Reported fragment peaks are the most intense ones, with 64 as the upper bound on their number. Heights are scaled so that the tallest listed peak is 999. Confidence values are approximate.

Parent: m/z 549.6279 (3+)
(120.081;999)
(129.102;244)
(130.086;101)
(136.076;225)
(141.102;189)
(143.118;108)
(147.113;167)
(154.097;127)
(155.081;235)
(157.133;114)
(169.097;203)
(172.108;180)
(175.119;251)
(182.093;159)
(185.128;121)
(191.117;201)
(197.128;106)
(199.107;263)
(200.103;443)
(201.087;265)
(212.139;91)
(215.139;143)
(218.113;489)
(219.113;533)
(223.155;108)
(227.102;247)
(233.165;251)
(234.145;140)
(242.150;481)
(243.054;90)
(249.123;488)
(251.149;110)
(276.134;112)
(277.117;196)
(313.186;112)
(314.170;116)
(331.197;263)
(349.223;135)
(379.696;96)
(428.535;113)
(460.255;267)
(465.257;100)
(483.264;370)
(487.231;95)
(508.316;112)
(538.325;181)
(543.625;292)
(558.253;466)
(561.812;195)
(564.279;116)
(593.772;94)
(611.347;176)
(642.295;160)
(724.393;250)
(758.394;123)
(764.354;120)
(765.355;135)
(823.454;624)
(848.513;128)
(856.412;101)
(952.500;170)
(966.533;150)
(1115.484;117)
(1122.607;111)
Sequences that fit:
- QAPEVGVGDK[+57.0215]VLYSK: uncertain
- QAPEVGVGD[+57.0215]KVLYSK: outside chance
Labelled peaks (best match):
y_1-H2O: 129.10
y_1-NH3: 130.09
Y immonium: 136.08
y_1: 147.11
a_2: 172.11
b_2-H2O: 182.09
y_3 2+: 199.11
b_2: 200.10
y_2: 234.15
int(VGVG): 313.19
y_13 3+: 483.26
parent-H2O 3+: 543.63
y_10 2+: 561.81
b_6-H2O: 564.28
y_11 2+: 611.35
y_13 2+: 724.39
y_8: 966.53
y_10: 1122.61

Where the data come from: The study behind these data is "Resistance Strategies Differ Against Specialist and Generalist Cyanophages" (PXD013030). Conditions of this sample: organism: Synechococcus; treatment: cyanophage infection. Cleaved with trypsin. Instrument and fragmentation method: Q Exactive, HCD.